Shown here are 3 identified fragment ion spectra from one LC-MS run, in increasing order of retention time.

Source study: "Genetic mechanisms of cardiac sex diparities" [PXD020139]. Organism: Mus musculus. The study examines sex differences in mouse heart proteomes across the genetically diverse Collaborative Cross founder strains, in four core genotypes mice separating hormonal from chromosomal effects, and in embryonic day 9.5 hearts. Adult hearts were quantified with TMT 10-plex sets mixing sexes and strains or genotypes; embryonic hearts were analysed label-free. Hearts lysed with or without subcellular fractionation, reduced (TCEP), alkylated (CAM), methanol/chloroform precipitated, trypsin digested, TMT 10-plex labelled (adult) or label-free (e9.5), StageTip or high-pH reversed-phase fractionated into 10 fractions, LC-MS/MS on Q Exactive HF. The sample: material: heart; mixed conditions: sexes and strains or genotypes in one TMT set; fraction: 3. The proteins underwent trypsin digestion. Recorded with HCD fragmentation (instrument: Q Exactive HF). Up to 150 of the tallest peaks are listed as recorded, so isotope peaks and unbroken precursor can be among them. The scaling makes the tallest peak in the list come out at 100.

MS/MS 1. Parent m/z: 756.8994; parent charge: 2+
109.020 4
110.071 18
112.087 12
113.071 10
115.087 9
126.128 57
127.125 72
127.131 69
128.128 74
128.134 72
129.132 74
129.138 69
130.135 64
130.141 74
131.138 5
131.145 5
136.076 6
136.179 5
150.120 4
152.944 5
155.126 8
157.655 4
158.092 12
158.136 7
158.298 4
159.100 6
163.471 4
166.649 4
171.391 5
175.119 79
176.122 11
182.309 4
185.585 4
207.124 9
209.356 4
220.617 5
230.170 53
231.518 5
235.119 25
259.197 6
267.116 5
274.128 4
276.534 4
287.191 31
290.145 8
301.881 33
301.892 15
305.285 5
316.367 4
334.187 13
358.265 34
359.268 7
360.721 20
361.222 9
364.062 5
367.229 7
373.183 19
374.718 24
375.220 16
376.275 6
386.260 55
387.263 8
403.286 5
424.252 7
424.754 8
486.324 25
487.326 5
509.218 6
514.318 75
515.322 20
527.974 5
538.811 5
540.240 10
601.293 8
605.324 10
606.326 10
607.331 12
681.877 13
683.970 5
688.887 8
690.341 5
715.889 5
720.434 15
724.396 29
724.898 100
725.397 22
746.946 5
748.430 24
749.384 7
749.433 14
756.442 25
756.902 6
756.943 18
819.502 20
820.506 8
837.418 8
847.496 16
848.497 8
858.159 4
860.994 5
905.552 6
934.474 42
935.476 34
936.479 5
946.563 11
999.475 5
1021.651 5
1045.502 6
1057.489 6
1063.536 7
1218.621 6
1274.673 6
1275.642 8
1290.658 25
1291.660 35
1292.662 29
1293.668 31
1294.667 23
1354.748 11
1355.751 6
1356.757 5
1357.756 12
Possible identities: {"(+229.16)-GVQPHVVEM(+15.99)DR isolated at M+1": 0.99}
Peaks accounted for: imm H (110.071), imm R-NH3 (112.087), reporter ion (126.128), reporter ion (127.125), reporter ion (127.131), reporter ion (128.128), reporter ion (128.134), reporter ion (129.132), reporter ion (129.138), reporter ion (130.135), reporter ion (130.141), reporter ion (131.138), reporter ion (131.145), y1-NH3 (158.092), y1 (175.119), y1 isotope (176.122), tag ion (230.170), a1 (259.197), b1 (287.191), y2 (290.145), PHV internal (334.187), a2 (358.265), a2 isotope (359.268), y3-CH4SO (373.183), b5²⁺ (374.718), b5²⁺ isotope (375.220), b2 (386.260), b2 isotope (387.263), b6²⁺ (424.252), b6²⁺ isotope (424.754), a3 (486.324), a3 isotope (487.326), b3 (514.318), b3 isotope (515.322), y5-CH4SO (601.293), a5 (720.434), p-CH4SO²⁺ (724.396), p-CH4SO²⁺ isotope (724.898), p-CH4SO²⁺ 2nd isotope (725.397), b5 (748.430), b5 isotope (749.433), a6 (819.502), a6 isotope (820.506), y7-CH4SO (837.418), b6 (847.496), b6 isotope (848.497), y8-CH4SO (934.474), y8-CH4SO isotope (935.476), y8-CH4SO 2nd isotope (936.479), b7 (946.563)

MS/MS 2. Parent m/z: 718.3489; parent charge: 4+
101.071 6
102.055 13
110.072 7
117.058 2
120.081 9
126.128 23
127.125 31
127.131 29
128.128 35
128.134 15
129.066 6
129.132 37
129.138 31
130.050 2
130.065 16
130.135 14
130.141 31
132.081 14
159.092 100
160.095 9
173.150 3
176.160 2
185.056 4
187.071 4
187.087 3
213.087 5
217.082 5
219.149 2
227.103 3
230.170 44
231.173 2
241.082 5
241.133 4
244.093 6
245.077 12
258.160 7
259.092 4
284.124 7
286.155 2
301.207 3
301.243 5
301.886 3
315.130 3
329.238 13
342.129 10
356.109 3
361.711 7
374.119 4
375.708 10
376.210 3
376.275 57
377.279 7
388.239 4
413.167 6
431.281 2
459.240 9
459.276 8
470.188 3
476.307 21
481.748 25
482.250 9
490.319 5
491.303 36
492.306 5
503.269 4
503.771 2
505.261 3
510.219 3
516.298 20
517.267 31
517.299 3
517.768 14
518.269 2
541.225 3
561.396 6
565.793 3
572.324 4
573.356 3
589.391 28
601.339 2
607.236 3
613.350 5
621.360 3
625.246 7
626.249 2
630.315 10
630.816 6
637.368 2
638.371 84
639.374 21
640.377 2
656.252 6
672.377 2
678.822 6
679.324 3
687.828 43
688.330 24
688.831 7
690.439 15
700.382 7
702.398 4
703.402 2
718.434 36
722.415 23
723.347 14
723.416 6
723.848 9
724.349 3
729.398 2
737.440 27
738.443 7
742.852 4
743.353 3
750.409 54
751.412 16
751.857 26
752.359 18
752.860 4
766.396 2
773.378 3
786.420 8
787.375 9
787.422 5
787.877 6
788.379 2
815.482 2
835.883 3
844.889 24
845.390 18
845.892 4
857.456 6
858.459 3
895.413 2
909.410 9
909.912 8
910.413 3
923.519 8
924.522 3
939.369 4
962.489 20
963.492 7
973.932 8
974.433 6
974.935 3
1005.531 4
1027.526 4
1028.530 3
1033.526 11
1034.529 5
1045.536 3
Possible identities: {"(+229.16)-ASAGPHPDAPEDAGADEEWVFDK(+229.16) isolated at M+1": 0.99}
Peaks accounted for: AG-CO internal (101.071), imm E (102.055), imm H (110.072), imm F (120.081), reporter ion (126.128), reporter ion (127.125), reporter ion (127.131), reporter ion (128.128), reporter ion (128.134), AG internal (129.066), reporter ion (129.132), reporter ion (129.138), reporter ion (130.135), reporter ion (130.141), imm W (159.092), imm W isotope (160.095), DA internal (187.071), PD internal (213.087), ED-CO internal (217.082), PE internal (227.103), tag ion (230.170), tag ion isotope (231.173), EE-H2O internal (241.082), DAG internal (244.093), ED internal (245.077), WV-CO internal (258.160), EE internal (259.092), PDA internal (284.124), WV internal (286.155), b1 (301.207), DAGA internal (315.130), PED internal (342.129), DEE-H2O internal (356.109), DEE internal (374.119), b6²⁺ (375.708), b6²⁺ isotope (376.210), y1 (376.275), y1 isotope (377.279), b2 (388.239), DAPE internal (413.167), a3 (431.281), b3 (459.276), PEDAG internal (470.188), b8²⁺ (481.748), b8²⁺ isotope (482.250), y2 (491.303), y2 isotope (492.306), PDAPE internal (510.219), b4 (516.298), b9²⁺ (517.267), b4 isotope (517.299), b9²⁺ isotope (517.768), b9²⁺ 2nd isotope (518.269), PEDAGA internal (541.225), b10²⁺ (565.793), b5 (613.350), PDAPED internal (625.246), PDAPED internal isotope (626.249), b11²⁺ (630.315), b11²⁺ isotope (630.816), y3 (638.371), y3 isotope (639.374), y3 2nd isotope (640.377), b12-H2O²⁺ (678.822), b12-H2O²⁺ isotope (679.324), b12²⁺ (687.828), b12²⁺ isotope (688.330), b12²⁺ 2nd isotope (688.831), a6 (722.415), b13²⁺ (723.347), a6 isotope (723.416), b13²⁺ isotope (723.848), b13²⁺ 2nd isotope (724.349), y4 (737.440), y4 isotope (738.443), b14-H2O²⁺ (742.852), b14-H2O²⁺ isotope (743.353), b6 (750.409), b6 isotope (751.412), b14²⁺ (751.857), b14²⁺ isotope (752.359), b14²⁺ 2nd isotope (752.860), b15²⁺ (787.375), b15²⁺ isotope (787.877), b15²⁺ 2nd isotope (788.379), b16-H2O²⁺ (835.883), b16²⁺ (844.889), b16²⁺ isotope (845.390), b16²⁺ 2nd isotope (845.892), b17²⁺ (909.410), b17²⁺ isotope (909.912), b17²⁺ 2nd isotope (910.413), y5 (923.519), y5 isotope (924.522), b8 (962.489), b8 isotope (963.492), b18²⁺ (973.932), b18²⁺ isotope (974.433), b18²⁺ 2nd isotope (974.935), a9 (1005.531), b9 (1033.526), b9 isotope (1034.529)

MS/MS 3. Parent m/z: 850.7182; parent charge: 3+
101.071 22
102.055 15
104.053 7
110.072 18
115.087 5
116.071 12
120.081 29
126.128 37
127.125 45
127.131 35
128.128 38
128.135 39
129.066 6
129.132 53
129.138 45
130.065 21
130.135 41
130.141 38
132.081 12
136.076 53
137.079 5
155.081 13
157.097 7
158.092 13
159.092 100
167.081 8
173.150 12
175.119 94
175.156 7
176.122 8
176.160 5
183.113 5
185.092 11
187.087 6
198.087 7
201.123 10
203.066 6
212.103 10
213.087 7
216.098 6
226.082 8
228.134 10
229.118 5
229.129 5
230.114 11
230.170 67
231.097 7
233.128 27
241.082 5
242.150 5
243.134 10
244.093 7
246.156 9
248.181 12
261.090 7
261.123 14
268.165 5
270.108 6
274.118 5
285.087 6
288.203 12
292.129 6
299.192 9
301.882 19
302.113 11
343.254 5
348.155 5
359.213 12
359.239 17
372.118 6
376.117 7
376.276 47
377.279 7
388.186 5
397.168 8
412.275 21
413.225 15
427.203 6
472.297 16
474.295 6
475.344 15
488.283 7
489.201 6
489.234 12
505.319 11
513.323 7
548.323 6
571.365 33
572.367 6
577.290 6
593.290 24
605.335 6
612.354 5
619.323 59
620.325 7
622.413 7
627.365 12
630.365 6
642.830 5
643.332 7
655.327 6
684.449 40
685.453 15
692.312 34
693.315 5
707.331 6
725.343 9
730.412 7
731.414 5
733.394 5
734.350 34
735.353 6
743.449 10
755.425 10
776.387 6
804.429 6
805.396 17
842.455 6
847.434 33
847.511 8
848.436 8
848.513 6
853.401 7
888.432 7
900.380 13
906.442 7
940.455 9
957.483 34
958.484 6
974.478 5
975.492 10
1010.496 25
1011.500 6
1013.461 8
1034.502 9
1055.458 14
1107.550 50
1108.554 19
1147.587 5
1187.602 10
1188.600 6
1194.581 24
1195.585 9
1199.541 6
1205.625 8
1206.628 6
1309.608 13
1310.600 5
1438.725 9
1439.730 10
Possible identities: {"(+229.16)-S(+79.97)LTNQSDWDSPYLDMELAR": 0.99}
Peaks accounted for: imm Q (101.071), imm E (102.055), imm M (104.053), reporter ion (126.128), reporter ion (127.125), reporter ion (127.131), reporter ion (128.128), reporter ion (128.135), reporter ion (129.132), reporter ion (129.138), reporter ion (130.135), reporter ion (130.141), imm Y (136.076), imm Y isotope (137.079), SP-CO internal (157.097), y1-NH3 (158.092), imm W (159.092), SP-H2O internal (167.081), y1 (175.119), y1 isotope (176.122), SP internal (185.092), TN-H2O internal (198.087), LD-CO internal (201.123), SD internal (203.066), TN internal (216.098), LD internal (229.118), y2-NH3 (229.129), tag ion (230.170), PY-CO internal (233.128), EL internal (243.134), y2 (246.156), ME internal (261.090), PY internal (261.123), DW-CO internal (274.118), DW internal (302.113), SPY internal (348.155), y3 (359.239), DME internal (376.117), b1 (397.168), b2-H3PO4 (412.275), y4 (488.283), LDME internal (489.201), PYLD internal (489.234), b3-H3PO4 (513.323), b3-H2O (593.290), y5 (619.323), y5 isotope (620.325), b4-H3PO4 (627.365), b4-H2O (707.331), b4 (725.343), y6 (734.350), y6 isotope (735.353), b5-H3PO4 (755.425), b6-H3PO4 (842.455), y7 (847.434), y7 isotope (848.436), b5 (853.401), b7-H3PO4 (957.483), b7-H3PO4 isotope (958.484), y8 (1010.496), y8 isotope (1011.500), b7 (1055.458), y9 (1107.550), y9 isotope (1108.554), y10 (1194.581), y10 isotope (1195.585), y11 (1309.608)